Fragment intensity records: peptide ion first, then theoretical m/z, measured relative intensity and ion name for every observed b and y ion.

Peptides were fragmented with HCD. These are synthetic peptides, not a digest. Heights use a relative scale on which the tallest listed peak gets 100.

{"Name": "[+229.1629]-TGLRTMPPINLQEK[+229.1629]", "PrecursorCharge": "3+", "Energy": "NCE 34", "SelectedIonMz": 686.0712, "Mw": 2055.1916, "MZ": [376.276, 655.876, 505.318, 633.377, 493.786, 542.313, 584.350, 598.855, 712.418, 860.504, 445.260, 746.461, 776.448], "h": [100, 100, 75, 75, 50, 50, 50, 50, 50, 50, 25, 25, 25], "label": ["y1", "b10^2+", "y2", "y3", "b7^2+", "b8^2+", "y8^2+", "b9^2+", "b11^2+", "y5", "b6^2+", "y4", "b12^2+"]}

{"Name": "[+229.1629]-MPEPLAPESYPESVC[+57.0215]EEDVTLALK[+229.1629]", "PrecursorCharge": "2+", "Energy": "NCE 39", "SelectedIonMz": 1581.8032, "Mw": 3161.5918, "MZ": [361.211, 868.480, 587.306, 797.443, 376.276, 560.397, 489.360, 774.529, 873.597, 673.481, 1344.671, 988.624, 1094.575, 1406.740, 1117.667, 458.263, 1181.607, 1246.709, 1818.936, 684.359], "h": [100, 83, 80, 66, 63, 46, 38, 33, 25, 24, 17, 13, 13, 12, 11, 10, 10, 9, 9, 8], "label": ["b1", "b6", "b3", "b5", "y1", "y3", "y2", "y5", "y6", "y4", "b10", "y7", "b8", "y10", "y8", "b2", "b9", "y9", "y14", "b4"]}

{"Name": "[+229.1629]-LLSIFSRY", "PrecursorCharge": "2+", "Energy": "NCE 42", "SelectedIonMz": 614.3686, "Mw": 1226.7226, "MZ": [543.370, 656.454, 343.254, 456.338, 885.483, 803.523, 772.399, 890.555, 523.832, 572.283, 685.367, 182.081, 338.182, 425.214], "h": [100, 59, 47, 31, 31, 26, 20, 15, 14, 9, 7, 5, 4, 4], "label": ["b3", "b4", "b1", "b2", "y7", "b5", "y6", "b6", "b7^2+", "y4", "y5", "y1", "y2", "y3"]}

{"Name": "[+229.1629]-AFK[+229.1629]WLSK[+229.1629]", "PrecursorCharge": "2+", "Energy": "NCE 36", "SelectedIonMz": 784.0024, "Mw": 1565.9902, "MZ": [805.534, 463.308, 762.471, 1104.697, 376.276, 633.902, 991.613, 576.392, 301.207, 1266.797, 448.276, 1119.729, 1191.729, 560.368, 552.852, 496.310, 596.368], "h": [100, 90, 89, 71, 66, 66, 66, 56, 54, 44, 38, 37, 37, 24, 19, 15, 15], "label": ["b3", "y2", "y4", "b5", "y1", "y6^2+", "b4", "y3", "b1", "y6", "b2", "y5", "b6", "y5^2+", "b5^2+", "b4^2+", "b6^2+"]}

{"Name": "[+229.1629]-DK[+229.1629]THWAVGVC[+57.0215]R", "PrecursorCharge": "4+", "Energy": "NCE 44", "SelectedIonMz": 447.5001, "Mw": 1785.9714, "MZ": [345.197, 470.784, 402.255, 175.119, 491.239, 590.308, 661.345, 351.731, 335.150, 434.218, 376.219, 399.898, 803.503, 563.824, 599.343, 702.455, 847.424], "h": [100, 67, 58, 53, 47, 30, 25, 22, 11, 5, 4, 3, 3, 2, 2, 2, 2], "label": ["b1", "b4^2+", "b3^2+", "y1", "y4", "y5", "y6", "b2^2+", "y2", "y3", "b5^3+", "b6^3+", "b3", "b5^2+", "b6^2+", "b2", "y7"]}

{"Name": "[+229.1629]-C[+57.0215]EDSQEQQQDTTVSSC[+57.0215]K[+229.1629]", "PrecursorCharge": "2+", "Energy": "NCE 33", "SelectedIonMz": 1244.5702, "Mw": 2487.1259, "MZ": [634.270, 710.370, 1011.534, 978.404, 623.338, 536.306, 376.276, 809.439, 1106.462, 1234.521, 910.487, 1477.606, 519.243, 849.361, 1126.561, 1254.620, 390.201, 721.302, 1362.579, 1382.678, 1854.870, 1510.737, 1639.780], "h": [100, 72, 53, 39, 35, 26, 22, 21, 21, 21, 20, 20, 19, 19, 19, 16, 15, 14, 10, 7, 7, 5, 5], "label": ["b3", "y4", "y7", "b6", "y3", "y2", "y1", "y5", "b7", "b8", "y6", "b10", "b2", "b5", "y8", "y9", "b1", "b4", "b9", "y10", "y14", "y11", "y12"]}

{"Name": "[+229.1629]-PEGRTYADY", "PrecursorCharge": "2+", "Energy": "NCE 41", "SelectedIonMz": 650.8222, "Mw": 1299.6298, "MZ": [560.285, 182.081, 456.266, 335.198, 297.108, 845.379, 513.287, 467.253, 502.772, 423.193, 385.722, 368.145, 974.421, 788.357, 327.223], "h": [100, 71, 68, 45, 41, 32, 28, 24, 21, 18, 15, 7, 5, 3, 2], "label": ["b8^2+", "y1", "b2", "b4^2+", "y2", "y7", "b3", "b6^2+", "b7^2+", "y7^2+", "b5^2+", "y3", "y8", "y6", "b1"]}

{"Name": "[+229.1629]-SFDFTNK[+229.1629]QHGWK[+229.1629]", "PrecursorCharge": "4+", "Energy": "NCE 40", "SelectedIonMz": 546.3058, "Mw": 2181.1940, "MZ": [579.298, 619.377, 376.276, 562.355, 649.861, 726.366, 713.890, 756.435, 464.271, 317.202, 378.721, 827.414, 621.380, 535.308, 941.457, 933.507, 678.401, 782.420, 884.494, 728.925, 810.930, 521.949, 540.956], "h": [100, 89, 50, 33, 30, 26, 22, 18, 15, 14, 12, 10, 9, 8, 7, 5, 4, 3, 3, 2, 2, 1, 1], "label": ["b3", "y3", "y1", "y2", "b7^2+", "b4", "b8^2+", "y4", "b2", "b1", "y4^2+", "b5", "y6^2+", "y9^3+", "b6", "y11^2+", "y7^2+", "b9^2+", "y5", "y8^2+", "b10^2+", "b9^3+", "b10^3+"]}

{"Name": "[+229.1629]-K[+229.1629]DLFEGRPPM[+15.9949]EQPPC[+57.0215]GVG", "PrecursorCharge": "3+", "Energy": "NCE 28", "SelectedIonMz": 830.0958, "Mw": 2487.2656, "MZ": [952.011, 586.265, 652.890, 351.731, 887.982, 1157.590, 489.213, 546.329, 1129.079, 408.273, 175.108, 481.807, 702.455, 823.460, 1000.537, 1184.507, 232.129, 574.839, 701.416, 294.218, 587.428, 1091.650], "h": [100, 87, 26, 24, 18, 17, 10, 9, 8, 7, 5, 5, 3, 3, 3, 3, 2, 2, 2, 1, 1, 1], "label": ["b12^2+", "y6", "b7^2+", "b2^2+", "b11^2+", "b16^2+", "y5", "b5^2+", "b15^2+", "b3^2+", "y2", "b4^2+", "b2", "b10^2+", "b13^2+", "y11", "y3", "b6^2+", "b8^2+", "b1^2+", "b1", "b5"]}

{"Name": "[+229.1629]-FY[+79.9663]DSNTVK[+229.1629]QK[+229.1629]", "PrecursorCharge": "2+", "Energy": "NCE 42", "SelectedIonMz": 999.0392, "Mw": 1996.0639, "MZ": [376.276, 735.295, 377.239, 504.334, 861.592, 620.268, 1262.783, 631.895, 936.370, 960.661, 1061.708, 747.376, 822.327, 1136.486, 1175.751, 531.358, 1037.418, 811.405, 588.379, 1377.810], "h": [100, 96, 94, 82, 70, 32, 23, 20, 19, 19, 9, 8, 7, 6, 6, 5, 5, 4, 3, 3], "label": ["y1", "b3", "b1", "y2", "y3", "b2", "y7", "y7^2+", "b5", "y4", "y5", "b8^2+", "b4", "b7", "y6", "y5^2+", "b6", "b9^2+", "y6^2+", "y8"]}

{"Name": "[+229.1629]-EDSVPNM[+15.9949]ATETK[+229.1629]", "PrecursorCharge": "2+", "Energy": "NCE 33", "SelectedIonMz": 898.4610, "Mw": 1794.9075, "MZ": [660.340, 474.240, 561.272, 477.323, 1136.582, 376.276, 359.213, 606.366, 707.414, 778.451, 568.795, 871.436, 1322.682, 757.393, 618.329, 925.486, 1018.471, 1319.599, 1039.529, 1089.508, 1190.556, 1235.650, 1437.709], "h": [100, 60, 51, 29, 28, 22, 17, 12, 12, 10, 7, 6, 5, 3, 2, 2, 2, 2, 1, 1, 1, 1, 1], "label": ["b4", "b2", "b3", "y2", "y8", "y1", "b1", "y3", "y4", "y5", "y8^2+", "b6", "y10", "b5", "y9^2+", "y6", "b7", "b10", "y7", "b8", "b9", "y9", "y11"]}

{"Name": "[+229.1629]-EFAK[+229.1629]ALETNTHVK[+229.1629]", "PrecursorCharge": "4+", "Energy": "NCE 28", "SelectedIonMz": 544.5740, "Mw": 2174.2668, "MZ": [376.276, 475.344, 567.651, 306.705, 624.374, 782.443, 731.919, 600.673, 464.774, 612.403, 357.229, 503.310, 559.852, 674.897, 467.792], "h": [100, 100, 73, 55, 55, 55, 45, 36, 27, 27, 18, 18, 18, 18, 9], "label": ["y1", "y2", "b11^3+", "y3^2+", "b7^2+", "b10^2+", "b9^2+", "b12^3+", "y6^2+", "y3", "y4^2+", "b5^2+", "b6^2+", "b8^2+", "b4^2+"]}